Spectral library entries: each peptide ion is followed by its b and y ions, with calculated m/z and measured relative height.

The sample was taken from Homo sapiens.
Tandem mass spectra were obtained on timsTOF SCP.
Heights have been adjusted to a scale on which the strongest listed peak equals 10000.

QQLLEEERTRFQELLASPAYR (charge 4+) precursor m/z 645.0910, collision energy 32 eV
664.341|10000 y6; 253.640|8970 y4(2+); 574.309|6748 y10(2+); 776.418|6587 y13(2+);
900.966|6113 b14(2+); 564.288|5713 b9(2+); 506.272|5557 y4; 593.304|5317 y5;
510.280|5078 y9(2+); 257.124|5000 b2; 338.182|4524 y2; 1036.542|3889 b17(2+);
777.425|3015 y7; 409.219|2856 y3; 741.378|2380 b6; 890.509|2380 y8

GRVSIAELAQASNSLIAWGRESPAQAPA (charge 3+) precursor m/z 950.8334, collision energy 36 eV
258.145|10000 y3; 620.807|10000 y12(2+); 592.325|9795 b12(2+); 492.249|8662 y10(2+);
585.289|7837 y11(2+); 897.515|7734 b9; 770.368|7422 y8; 548.809|6494 b11(2+);
449.261|6392 b9(2+); 805.947|6392 b16(2+); 926.469|6187 y9; 513.314|6084 b5;
649.347|5874 b13(2+); 692.863|5771 b14(2+); 1149.104|5771 b22(2+); 554.293|5566 y6;
584.352|5054 b6; 749.405|5054 b15(2+); 841.465|4949 b17(2+); 1105.587|4226 b21(2+);
1319.185|3918 y26(2+); 413.743|3813 b8(2+); 1169.593|3711 y23(2+); 386.203|3401 y4;
713.394|2886 b7; 913.463|2681 y18(2+); 983.490|2681 y10; 641.325|2578 y7;
1169.570|2474 y11; 1332.696|2371 b26(2+); 826.478|2268 b8; 1297.686|1959 b13

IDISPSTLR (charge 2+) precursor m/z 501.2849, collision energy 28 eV
573.336|10000 y5; 660.367|6147 y6; 773.452|3665 y7; 888.479|2184 y8;
229.118|1914 b2; 389.251|1591 y3; 476.283|1510 y4; 429.234|1375 b4;
342.202|1294 b3; 714.367|997 b7